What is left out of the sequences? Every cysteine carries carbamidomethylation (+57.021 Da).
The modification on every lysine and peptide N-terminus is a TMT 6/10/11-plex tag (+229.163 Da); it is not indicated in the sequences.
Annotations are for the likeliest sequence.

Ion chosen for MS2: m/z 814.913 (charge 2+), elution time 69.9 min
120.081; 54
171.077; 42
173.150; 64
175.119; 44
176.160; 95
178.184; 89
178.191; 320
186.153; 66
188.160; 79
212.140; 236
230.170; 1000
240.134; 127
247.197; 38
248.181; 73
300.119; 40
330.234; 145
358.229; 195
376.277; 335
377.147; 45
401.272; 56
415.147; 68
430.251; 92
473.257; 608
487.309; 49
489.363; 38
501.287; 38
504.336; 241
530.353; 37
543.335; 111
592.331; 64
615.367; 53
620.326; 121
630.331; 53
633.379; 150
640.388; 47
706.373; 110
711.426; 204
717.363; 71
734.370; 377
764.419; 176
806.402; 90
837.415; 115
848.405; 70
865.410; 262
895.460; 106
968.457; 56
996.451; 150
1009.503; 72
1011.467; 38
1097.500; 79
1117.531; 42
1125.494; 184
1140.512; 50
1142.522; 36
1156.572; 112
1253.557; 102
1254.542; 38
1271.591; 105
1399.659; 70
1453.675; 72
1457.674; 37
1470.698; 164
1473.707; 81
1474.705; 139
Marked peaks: {"imm(F)": 120.081, "intact tag": 230.170, "a1": 330.234, "b1": 358.229, "y1": 376.277, "DFN internal": 377.147, "b2": 473.257, "y2-NH3": 487.309, "y2": 504.336, "a3": 592.331, "y3-H2O": 615.367, "b3": 620.326, "y3": 633.379, "a4": 706.373, "b4": 734.370, "y4": 764.419, "precursor-NH3++": 806.402, "a5": 837.415, "b5": 865.410, "y5": 895.460, "a6": 968.457, "b6": 996.451, "y6": 1009.503, "a7": 1097.500, "b7": 1125.494, "y7": 1156.572, "b8": 1253.557, "y8": 1271.591}
Peptide candidates:
- QDFNMMEQK	0.99
PTMs: only the fixed ones | Calculated mass: 1627.8104 Da | Explained intensity: 63% | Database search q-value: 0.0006 | Protein: Alpha-adducin (ADD1, P35611) | Protein's organism: Homo sapiens | Precursor neutral mass: 1627.811 Da

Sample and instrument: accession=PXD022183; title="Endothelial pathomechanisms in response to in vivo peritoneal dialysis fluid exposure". Sample source (organism): Homo sapiens. The protease here was trypsin. Instrument: Q Exactive (fragmentation by HCD).